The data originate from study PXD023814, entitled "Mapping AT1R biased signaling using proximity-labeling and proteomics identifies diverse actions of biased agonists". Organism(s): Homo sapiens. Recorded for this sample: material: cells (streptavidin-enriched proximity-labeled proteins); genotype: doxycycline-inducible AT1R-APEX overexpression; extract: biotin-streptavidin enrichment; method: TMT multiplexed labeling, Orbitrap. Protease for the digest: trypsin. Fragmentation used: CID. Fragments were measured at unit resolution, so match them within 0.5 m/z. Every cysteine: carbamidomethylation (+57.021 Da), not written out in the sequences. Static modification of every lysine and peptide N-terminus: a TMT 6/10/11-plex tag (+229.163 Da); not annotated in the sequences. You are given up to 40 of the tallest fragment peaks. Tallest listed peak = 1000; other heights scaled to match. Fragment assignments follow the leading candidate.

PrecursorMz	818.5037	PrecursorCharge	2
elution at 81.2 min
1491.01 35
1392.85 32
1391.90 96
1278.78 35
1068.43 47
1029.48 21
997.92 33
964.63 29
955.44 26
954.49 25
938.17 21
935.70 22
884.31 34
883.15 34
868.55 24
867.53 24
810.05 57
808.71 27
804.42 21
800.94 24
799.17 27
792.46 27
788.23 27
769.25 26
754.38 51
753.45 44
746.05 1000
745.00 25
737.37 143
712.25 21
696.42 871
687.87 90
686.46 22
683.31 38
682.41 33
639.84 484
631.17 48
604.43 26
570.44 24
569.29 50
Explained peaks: 712.25 is y(7), 769.25 is y(8) +G, 954.49 is y(10) +AN, 569.29 is b(3) +LII, 682.41 is b(4) +L, 753.45 is b(5) +A, 867.53 is b(6) +N, 964.63 is b(8)-NH3, 570.44 is b(3)+i
Proposed peptide: LIILANGGPQALVQ
Match probability: 0.75
Alternatives: n/a